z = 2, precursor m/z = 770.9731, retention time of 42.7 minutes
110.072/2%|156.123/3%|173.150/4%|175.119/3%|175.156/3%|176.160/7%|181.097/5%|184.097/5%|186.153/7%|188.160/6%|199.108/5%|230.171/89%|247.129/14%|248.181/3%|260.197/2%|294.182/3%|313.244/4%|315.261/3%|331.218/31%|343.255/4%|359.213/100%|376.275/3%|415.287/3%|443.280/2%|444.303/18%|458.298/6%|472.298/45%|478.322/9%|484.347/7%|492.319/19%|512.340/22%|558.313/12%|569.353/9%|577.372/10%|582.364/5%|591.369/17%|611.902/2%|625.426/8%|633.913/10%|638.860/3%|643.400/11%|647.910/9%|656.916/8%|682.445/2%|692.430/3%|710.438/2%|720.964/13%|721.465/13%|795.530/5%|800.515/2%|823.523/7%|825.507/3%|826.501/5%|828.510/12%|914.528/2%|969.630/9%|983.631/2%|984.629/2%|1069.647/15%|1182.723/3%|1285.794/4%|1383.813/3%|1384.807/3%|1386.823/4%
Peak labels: tag ion (230.171), a1 (331.218), b1 (359.213), y1 (376.275), a2 (444.303), b2 (472.298), b3 (569.353), y7 (1069.647), y8 (1182.723)
Peptide call: (+229.16)-ELPGK(+100.02)PTIK(+229.16)
Probability correct: 85%
Lower-ranked matches: anything else (15%)
Mods: a TMT 6/10/11-plex tag on the N-terminus, succinylation on K5 and a TMT 6/10/11-plex tag on K9
Formula: C65[13C]8H123N13[15N]2O20
Calculated mass: 1539.9278 Da
Intensity explained: 48%
Bonds covered: 4 of 8
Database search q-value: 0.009
Protein match: Myosin-binding protein C, fast-type (Mybpc2, Q5XKE0)
Protein positions: 75-83
Organism: Mus musculus
Observed mass: 1539.932 Da
Residues whose order the peaks leave open: G4-I8

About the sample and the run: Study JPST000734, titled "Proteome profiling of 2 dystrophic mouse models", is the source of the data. The biological source of the sample is Mus musculus. Recorded for this sample: strain: C57BL/6 background; material: tibialis anterior muscle; health: mixed: healthy and Duchenne muscular dystrophy models; time: 80 weeks of age; multiplexed genotypes: wild type, mdx, mdx52 (3 mice each); fraction: IEF fraction 51. Peptides were produced with trypsin as the protease. Fragmentation by HCD; spectra measured on Q Exactive.